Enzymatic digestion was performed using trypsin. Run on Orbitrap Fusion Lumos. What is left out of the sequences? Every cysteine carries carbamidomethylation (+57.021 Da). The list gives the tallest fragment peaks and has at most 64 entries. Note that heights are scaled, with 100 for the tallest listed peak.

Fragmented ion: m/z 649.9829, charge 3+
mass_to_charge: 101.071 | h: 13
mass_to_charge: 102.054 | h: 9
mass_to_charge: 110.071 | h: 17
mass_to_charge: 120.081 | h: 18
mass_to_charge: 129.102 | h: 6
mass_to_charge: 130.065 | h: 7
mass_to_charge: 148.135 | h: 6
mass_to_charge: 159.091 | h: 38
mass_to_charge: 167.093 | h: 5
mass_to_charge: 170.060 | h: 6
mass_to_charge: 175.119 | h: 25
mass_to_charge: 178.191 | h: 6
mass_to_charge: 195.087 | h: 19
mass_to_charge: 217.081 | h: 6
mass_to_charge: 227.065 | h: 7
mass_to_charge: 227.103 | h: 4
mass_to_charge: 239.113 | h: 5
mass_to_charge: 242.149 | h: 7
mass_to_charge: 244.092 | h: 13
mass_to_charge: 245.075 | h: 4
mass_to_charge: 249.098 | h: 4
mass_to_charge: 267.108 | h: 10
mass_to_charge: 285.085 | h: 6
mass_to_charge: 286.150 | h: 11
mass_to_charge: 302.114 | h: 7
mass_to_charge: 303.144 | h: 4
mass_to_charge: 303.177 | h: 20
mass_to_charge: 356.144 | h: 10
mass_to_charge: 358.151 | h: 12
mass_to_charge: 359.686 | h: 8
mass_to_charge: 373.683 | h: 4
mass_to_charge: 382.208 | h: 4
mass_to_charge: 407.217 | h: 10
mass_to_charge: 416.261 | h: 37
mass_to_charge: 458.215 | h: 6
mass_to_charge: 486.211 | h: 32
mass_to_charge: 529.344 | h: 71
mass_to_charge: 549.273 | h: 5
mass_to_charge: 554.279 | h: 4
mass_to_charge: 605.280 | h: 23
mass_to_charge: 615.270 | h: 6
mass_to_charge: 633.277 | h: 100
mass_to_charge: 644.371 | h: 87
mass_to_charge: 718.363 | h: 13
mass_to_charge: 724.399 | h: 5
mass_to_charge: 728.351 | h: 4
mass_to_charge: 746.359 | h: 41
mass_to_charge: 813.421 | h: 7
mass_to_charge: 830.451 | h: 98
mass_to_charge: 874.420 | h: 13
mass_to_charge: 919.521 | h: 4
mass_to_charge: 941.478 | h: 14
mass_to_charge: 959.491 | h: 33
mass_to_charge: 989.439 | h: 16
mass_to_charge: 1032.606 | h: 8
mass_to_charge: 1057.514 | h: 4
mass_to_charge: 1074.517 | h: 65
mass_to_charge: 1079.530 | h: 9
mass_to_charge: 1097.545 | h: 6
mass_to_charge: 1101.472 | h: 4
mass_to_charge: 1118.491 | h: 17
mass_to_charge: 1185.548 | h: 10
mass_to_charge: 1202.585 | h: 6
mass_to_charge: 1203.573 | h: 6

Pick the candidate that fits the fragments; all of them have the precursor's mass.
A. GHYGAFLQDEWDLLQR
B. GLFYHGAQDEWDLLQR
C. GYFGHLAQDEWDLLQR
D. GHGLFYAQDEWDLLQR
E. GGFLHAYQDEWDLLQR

A fits best.

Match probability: 99%
Peak annotations: 633.277 -> b6, 830.451 -> y6, 644.371 -> y5, 529.344 -> y4, 1074.517 -> y8, 746.359 -> b7, 159.091 -> imm(W), 416.261 -> y3, 959.491 -> y7, 486.211 -> b5, 175.119 -> y1, 605.280 -> a6, 303.177 -> y2, 195.087 -> b2, 120.081 -> imm(F), 1118.491 -> b10, 110.071 -> imm(H), 989.439 -> b9, 941.478 -> y7-H2O, 718.363 -> a7, 874.420 -> b8, 244.092 -> QD internal, 101.071 -> imm(Q), 358.151 -> b3, 286.150 -> y2-NH3, 1185.548 -> y9-NH3, 407.217 -> y6-NH3++, 102.054 -> imm(E), 242.149 -> LQ internal, 302.114 -> WD internal, 813.421 -> y6-NH3, 227.065 -> DE-H2O internal, 1202.585 -> y9, 458.215 -> a5, 217.081 -> DE-CO internal, 615.270 -> b6-H2O, 167.093 -> a2, 245.075 -> DE internal, 373.683 -> b7++, 728.351 -> b7-H2O, 1101.472 -> b10-NH3